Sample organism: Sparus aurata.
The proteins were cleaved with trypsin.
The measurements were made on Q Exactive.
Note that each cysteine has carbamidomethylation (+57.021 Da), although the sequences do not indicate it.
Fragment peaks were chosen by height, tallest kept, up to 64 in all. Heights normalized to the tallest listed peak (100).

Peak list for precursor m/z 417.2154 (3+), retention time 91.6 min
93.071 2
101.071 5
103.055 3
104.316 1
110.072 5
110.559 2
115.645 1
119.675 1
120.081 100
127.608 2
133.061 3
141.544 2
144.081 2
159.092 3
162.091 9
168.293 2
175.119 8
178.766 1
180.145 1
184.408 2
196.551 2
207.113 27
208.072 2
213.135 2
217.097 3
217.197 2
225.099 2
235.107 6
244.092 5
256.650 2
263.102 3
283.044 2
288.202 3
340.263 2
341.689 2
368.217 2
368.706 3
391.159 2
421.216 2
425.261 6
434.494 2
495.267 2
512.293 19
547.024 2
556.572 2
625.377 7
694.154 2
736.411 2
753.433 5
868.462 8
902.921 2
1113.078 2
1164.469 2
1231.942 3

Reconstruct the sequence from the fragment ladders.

Converting the precursor at m/z 417.2154 (3+) to neutral mass gives 1248.624 Da.

y series | from C-terminus | start H2O + H+ (19.018):
y1 175.119: +156.101 = R
y2 288.202: +113.083 = L/I
y3 425.261: +137.059 = H
y4 512.293: +87.032 = S
y5 625.377: +113.084 = L/I
y6 753.433: +128.056 = Q
y7 868.462: +115.029 = D
The whole peptide (MH+) lies 381.17 above the last y ion, matching an unassigned stretch

What the steps support is [381.17]DQLSHLR; they leave the rest open. L stands for leucine or isoleucine, which have the same mass.

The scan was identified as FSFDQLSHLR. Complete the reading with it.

FSF accounts for the 381.17 gap (calc. 381.169).
Calculated mass 1248.625 Da; observed 1248.624 Da.

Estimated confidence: very high
Annotation: y1 (175.119); y2 (288.202); y3 (425.261); y3++ (213.135); y4 (512.293); y4++ (256.650); y5 (625.377); y6 (753.433); y7 (868.462); b2 (235.107); y4-NH3 (495.267); y6-NH3 (736.411); y6-H2O++ (368.217); y6-NH3++ (368.706); b2-H2O (217.097); a2 (207.113); int(SH) (225.099); int(DQ) (244.092); int(FD) (263.102); int(FDQ) (391.159); imm. Q (101.071); imm. H (110.072); imm. F (120.081)